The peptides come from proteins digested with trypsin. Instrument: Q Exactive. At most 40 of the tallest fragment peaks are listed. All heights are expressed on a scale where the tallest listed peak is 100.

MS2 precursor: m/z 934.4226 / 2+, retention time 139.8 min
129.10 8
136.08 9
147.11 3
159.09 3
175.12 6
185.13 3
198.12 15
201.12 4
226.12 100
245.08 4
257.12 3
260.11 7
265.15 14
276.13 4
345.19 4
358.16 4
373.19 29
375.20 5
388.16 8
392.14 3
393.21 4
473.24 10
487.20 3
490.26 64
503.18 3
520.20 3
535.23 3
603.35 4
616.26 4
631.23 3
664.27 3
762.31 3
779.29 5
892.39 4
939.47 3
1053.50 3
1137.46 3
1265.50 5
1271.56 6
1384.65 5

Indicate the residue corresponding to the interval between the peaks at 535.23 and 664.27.
Spacing 129.04 -> glutamate (E), residue mass 129.04.

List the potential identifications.
MQQFEDLEDEIPQFV
Reliability: very high, 99%
Lower-ranked matches: -

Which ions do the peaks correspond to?
b2 260.11 | y2 265.15 | int. EDL 358.16 | int. PQF 373.19 | y3-H2O 375.20 | b3 388.16 | int. FED 392.14 | y3 393.21 | y4-NH3 473.24 | int. EDLE 487.20 | y4 490.26 | int. QFED 520.20 | b4 535.23 | y5 603.35 | b5 664.27 | b7 892.39 | b10 1265.50

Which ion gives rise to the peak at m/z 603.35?
Assignment for m/z 603.35: y5, i.e. the last 5 residues (IPQFV), charge 1+.

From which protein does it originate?
Rho GTPase-activating protein 29 (Arhgap29, Q8CGF1, Mus musculus), residues 1252 to 1266.

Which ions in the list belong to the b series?
b2, b3, b4, b5, b7 and b10.